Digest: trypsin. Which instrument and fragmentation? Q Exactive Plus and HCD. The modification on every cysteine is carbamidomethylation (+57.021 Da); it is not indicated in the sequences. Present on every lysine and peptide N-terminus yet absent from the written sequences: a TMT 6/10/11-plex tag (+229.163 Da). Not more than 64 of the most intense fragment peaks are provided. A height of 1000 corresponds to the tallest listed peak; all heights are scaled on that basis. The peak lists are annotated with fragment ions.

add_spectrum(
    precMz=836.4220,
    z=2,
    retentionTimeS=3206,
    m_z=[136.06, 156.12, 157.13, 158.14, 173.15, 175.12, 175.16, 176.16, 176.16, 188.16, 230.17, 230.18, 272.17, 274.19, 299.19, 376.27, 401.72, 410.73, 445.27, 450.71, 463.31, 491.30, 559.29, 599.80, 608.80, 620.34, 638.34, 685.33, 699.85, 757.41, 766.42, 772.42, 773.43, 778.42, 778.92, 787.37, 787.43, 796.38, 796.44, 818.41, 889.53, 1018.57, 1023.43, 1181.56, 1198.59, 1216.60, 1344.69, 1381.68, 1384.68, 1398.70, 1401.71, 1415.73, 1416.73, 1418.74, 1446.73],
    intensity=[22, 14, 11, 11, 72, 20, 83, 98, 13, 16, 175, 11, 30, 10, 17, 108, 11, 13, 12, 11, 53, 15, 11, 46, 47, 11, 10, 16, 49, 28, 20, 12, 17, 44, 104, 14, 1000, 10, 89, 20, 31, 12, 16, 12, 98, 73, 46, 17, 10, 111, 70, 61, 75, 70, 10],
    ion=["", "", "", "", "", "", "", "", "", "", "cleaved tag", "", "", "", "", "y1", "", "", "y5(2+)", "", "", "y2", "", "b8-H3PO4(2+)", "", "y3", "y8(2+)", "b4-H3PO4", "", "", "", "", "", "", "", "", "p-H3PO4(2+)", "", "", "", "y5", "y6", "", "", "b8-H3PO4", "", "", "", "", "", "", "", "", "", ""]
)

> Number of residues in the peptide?
Residues: 9.

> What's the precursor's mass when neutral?
1670.829 Da; that is (m/z − 1.00728) times 2.

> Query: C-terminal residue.
That is lysine (K).

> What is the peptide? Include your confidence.
S(+79.97)QEELREDK - firm

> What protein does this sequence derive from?
Afadin (AFDN, P55196), residues 1275 to 1283.